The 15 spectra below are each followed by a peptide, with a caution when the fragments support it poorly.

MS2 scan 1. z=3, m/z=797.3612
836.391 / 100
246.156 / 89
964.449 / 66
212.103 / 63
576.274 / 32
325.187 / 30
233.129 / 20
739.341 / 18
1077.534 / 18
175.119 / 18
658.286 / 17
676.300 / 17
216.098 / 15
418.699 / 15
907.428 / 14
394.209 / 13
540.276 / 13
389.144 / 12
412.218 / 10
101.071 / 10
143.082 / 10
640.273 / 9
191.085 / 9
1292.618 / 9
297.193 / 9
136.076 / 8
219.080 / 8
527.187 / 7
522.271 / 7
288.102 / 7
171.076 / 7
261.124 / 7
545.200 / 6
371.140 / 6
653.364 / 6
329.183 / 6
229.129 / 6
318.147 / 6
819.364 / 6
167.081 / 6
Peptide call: SMSTSS(+79.97)IPNISQLGAPYGASDAR
ID confidence: long shot, 35%
Could also be: SMS(+79.97)TSSIPNISQLGAPYGASDAR (long shot, 30%); SMSTS(+79.97)SIPNISQLGAPYGASDAR (long shot, 15%); SMST(+79.97)SSIPNISQLGAPYGASDAR (long shot, 10%)
Localization is not certain.
Observed mass: 2389.062 Da
Fragment assignments for the first candidate: 101.071 = Q immonium; 136.076 = Y immonium; 175.119 = y1; 191.085 = a2; 212.103 = int PN; 216.098 = y4-NH3^2+; 219.080 = b2; 229.129 = y2-NH3; 233.129 = int PY-CO; 246.156 = y2; 261.124 = int PY; 288.102 = b3-H2O; 318.147 = int PYG; 325.187 = int IPN; 329.183 = int ISQ; 412.218 = int PNIS; 418.699 = y8^2+; 540.276 = int PNISQ; 576.274 = y6; 653.364 = int PNISQL; 676.300 = b7-H3PO4; 739.341 = y7; 819.364 = y8-NH3; 836.391 = y8; 907.428 = y9; 964.449 = y10; 1077.534 = y11; 1292.618 = y13

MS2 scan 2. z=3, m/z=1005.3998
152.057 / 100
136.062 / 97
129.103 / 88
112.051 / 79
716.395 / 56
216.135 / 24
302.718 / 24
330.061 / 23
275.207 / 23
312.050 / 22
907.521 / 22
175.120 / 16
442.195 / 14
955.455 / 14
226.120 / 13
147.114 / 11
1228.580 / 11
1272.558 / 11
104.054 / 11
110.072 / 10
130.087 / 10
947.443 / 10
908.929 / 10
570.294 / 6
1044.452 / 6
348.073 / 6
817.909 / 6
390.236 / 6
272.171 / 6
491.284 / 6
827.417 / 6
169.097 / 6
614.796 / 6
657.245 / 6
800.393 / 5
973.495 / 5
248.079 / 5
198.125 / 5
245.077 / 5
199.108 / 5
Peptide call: unidentified
Observed mass: 3013.178 Da

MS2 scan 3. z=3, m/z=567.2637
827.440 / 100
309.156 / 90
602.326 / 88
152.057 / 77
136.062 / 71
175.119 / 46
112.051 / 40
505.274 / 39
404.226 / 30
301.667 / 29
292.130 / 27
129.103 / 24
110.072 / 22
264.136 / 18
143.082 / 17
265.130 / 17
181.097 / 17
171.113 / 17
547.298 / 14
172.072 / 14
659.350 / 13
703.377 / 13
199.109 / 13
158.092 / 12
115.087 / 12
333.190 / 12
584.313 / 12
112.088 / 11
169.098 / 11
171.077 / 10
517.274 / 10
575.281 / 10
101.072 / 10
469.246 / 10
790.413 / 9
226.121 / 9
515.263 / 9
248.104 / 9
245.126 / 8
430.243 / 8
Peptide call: NGSLRSQS(+79.97)STPTAASR
ID confidence: toss-up, 45%
Could also be: NGSLRS(+79.97)QSSTPTAASR (long shot, 25%); NGS(+79.97)LRSQSSTPTAASR (long shot, 20%); NGSLRSQSS(+79.97)TPTAASR (long shot, 5%)
Localization is not certain.
Observed mass: 1698.769 Da
Fragment assignments for the first candidate: 101.072 = Q immonium; 112.088 = R-NH3 immonium; 158.092 = y1-NH3; 172.072 = b2; 175.119 = y1; 245.126 = y2-NH3; 301.667 = y6^2+; 333.190 = y3; 404.226 = y4; 505.274 = y5; 584.313 = y6-H2O; 602.326 = y6; 703.377 = y7; 790.413 = y8

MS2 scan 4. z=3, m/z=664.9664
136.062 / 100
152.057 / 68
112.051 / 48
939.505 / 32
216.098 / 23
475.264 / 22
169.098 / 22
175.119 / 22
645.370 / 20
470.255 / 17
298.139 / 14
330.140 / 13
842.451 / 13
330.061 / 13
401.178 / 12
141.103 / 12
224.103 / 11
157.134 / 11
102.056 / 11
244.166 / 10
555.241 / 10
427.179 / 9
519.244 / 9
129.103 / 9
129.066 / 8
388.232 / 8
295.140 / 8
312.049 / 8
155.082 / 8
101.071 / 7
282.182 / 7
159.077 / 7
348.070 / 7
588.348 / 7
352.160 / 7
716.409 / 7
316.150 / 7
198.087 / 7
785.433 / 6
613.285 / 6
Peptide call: TNNAPAEEQPGS(+79.97)AGLSAAAR as its M+1 isotope
ID confidence: near certain, 99%
Could also be: none
Theoretical neutral mass: 1990.8746 Da; Observed mass: 1991.877 Da (M+1 peak)
Fragment assignments: 101.071 = Q immonium; 102.056 = E immonium; 175.119 = y1; 198.087 = b2-H2O; 216.098 = b2; 298.139 = int PAE; 330.140 = b3; 388.232 = y4; 401.178 = b4; 427.179 = int PAEE; 470.255 = y11-H3PO4^2+; 475.264 = y5; 519.244 = y11^2+; 555.241 = int PAEEQ; 588.348 = y6; 645.370 = y7; 716.409 = y8; 785.433 = y9-H3PO4; 842.451 = y10-H3PO4; 939.505 = y11-H3PO4

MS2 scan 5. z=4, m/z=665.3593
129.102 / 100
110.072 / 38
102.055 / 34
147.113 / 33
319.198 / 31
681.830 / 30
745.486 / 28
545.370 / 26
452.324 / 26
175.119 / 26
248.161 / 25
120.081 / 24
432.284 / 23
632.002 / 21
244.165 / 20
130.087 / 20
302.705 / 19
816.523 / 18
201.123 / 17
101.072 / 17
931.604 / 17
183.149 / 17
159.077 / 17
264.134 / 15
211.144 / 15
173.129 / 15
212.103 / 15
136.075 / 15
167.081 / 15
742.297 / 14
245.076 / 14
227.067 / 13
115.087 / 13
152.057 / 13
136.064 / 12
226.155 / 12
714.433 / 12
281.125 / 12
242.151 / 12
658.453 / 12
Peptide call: none found
Observed mass: 2657.408 Da

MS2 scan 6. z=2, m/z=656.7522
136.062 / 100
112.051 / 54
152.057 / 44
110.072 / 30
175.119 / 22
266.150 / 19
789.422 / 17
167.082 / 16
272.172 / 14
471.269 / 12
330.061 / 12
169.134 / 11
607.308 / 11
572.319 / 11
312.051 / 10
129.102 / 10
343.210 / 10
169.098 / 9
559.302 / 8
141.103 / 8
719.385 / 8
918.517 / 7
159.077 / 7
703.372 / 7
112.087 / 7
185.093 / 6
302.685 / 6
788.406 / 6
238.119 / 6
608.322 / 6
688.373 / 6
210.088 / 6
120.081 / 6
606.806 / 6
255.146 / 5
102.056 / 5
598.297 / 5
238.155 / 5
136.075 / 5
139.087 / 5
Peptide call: unidentified
Observed mass: 1311.490 Da

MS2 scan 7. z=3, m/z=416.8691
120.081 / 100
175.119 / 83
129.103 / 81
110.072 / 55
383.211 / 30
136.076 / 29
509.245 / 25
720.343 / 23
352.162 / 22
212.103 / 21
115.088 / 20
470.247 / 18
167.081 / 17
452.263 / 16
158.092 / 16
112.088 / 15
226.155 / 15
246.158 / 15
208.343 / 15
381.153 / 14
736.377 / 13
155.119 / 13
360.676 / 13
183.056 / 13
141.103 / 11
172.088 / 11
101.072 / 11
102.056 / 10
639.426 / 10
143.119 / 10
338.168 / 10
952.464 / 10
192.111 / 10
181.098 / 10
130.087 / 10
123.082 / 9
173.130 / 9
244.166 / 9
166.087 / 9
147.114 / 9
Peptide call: no peptide assigned
Observed mass: 1247.585 Da

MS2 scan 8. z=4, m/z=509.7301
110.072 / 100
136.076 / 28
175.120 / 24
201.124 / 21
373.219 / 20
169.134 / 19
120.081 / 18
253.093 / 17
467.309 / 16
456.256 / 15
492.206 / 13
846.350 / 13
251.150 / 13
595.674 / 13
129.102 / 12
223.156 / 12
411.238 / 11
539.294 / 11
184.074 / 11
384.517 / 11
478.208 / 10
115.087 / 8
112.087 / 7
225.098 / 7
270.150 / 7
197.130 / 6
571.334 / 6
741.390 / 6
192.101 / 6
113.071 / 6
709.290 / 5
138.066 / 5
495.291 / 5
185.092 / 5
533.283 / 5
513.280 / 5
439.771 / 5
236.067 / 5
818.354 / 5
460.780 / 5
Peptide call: no peptide assigned
Observed mass: 2034.891 Da

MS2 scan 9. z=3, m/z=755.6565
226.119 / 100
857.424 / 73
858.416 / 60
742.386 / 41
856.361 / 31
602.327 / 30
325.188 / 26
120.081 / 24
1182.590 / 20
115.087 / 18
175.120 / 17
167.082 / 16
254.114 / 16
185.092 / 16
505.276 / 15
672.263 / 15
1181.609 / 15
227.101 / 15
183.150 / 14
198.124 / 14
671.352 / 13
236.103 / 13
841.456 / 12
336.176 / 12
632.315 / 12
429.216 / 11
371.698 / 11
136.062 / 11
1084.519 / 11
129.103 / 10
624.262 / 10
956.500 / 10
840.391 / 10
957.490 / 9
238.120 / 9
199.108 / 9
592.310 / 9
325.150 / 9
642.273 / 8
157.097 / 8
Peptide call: no confident match
Observed mass: 2263.948 Da

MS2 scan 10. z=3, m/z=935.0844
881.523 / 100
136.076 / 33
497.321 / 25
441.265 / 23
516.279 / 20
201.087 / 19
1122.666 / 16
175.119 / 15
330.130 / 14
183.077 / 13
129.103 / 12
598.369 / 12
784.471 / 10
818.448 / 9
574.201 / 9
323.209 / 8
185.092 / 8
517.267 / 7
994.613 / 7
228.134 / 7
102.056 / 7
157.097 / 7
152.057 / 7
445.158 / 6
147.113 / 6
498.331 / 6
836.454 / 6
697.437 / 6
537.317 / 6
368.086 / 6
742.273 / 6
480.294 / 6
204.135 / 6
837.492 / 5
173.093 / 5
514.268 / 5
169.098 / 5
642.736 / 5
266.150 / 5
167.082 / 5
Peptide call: unidentified
Observed mass: 2802.231 Da

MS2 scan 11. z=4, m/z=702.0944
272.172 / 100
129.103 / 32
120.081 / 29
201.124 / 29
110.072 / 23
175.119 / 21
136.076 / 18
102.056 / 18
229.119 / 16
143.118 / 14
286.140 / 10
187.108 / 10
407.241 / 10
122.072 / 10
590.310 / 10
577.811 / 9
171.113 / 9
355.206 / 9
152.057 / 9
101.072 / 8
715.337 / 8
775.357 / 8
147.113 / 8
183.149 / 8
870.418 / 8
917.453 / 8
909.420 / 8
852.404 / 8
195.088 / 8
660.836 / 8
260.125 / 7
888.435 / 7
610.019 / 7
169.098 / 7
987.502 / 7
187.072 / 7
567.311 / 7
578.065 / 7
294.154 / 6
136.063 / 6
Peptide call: no reliable match
Observed mass: 2804.348 Da

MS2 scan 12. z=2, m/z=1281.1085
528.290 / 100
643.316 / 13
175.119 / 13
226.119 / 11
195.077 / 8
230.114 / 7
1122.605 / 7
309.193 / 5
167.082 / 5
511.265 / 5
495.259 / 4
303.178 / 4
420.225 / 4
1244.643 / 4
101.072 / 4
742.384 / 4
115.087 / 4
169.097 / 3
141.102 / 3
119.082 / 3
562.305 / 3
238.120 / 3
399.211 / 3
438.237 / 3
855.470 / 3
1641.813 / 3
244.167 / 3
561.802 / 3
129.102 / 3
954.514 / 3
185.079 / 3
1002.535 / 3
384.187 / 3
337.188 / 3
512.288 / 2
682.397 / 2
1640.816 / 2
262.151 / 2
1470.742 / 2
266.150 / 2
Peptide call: not identified
Observed mass: 2560.202 Da

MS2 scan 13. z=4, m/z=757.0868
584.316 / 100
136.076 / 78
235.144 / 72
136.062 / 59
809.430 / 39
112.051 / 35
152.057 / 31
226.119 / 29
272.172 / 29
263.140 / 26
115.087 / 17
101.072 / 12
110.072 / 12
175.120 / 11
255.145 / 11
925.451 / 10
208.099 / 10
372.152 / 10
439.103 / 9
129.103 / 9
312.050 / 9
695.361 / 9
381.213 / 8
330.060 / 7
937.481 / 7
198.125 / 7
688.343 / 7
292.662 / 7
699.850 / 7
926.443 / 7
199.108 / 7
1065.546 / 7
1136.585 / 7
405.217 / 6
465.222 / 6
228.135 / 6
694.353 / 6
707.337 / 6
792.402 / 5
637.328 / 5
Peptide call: none found
Observed mass: 3024.318 Da

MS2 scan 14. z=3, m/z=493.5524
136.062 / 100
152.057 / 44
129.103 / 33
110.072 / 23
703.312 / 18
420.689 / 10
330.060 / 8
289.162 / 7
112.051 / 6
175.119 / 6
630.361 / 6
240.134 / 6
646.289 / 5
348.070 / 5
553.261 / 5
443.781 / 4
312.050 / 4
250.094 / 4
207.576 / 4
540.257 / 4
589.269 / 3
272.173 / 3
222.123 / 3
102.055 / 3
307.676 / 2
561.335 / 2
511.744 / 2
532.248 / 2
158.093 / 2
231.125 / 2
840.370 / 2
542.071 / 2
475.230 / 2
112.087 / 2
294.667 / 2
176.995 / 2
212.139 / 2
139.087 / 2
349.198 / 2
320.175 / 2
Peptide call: EKTS(+79.97)IHGGGGGEGGR
ID confidence: very likely, 90%
Could also be: EKT(+79.97)SIHGGGGGEGGR (long shot, 5%)
Localization is not certain.
Theoretical neutral mass: 1477.6311 Da; Observed mass: 1477.635 Da
Fragment assignments for the first candidate: 102.055 = a1; 110.072 = H immonium; 112.087 = R-NH3 immonium; 158.093 = y1-NH3; 175.119 = y1; 240.134 = b2-H2O; 289.162 = y3; 420.689 = y10^2+; 475.230 = y5; 511.744 = y12-H3PO4^2+; 532.248 = y6; 589.269 = y7; 646.289 = y8; 703.312 = y9; 840.370 = y10

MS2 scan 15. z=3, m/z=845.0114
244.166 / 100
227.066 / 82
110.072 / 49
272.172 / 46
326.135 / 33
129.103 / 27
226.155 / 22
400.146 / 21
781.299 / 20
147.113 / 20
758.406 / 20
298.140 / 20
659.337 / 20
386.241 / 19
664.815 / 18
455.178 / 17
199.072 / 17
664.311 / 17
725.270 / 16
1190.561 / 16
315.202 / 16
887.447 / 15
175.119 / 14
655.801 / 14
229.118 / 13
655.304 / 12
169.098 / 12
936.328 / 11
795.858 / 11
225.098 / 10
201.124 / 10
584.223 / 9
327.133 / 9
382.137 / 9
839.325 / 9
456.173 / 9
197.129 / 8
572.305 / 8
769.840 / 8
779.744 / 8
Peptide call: unidentified
Observed mass: 2532.012 Da

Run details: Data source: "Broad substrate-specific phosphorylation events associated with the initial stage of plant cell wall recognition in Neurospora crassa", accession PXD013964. Origin (species): Neurospora crassa. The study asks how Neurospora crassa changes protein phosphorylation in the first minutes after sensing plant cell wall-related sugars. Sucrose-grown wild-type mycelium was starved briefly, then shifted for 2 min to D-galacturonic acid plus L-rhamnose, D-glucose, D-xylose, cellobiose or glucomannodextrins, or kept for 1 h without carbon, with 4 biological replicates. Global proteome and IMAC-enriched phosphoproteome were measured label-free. The mass spectrometer used for acquisition was Q Exactive.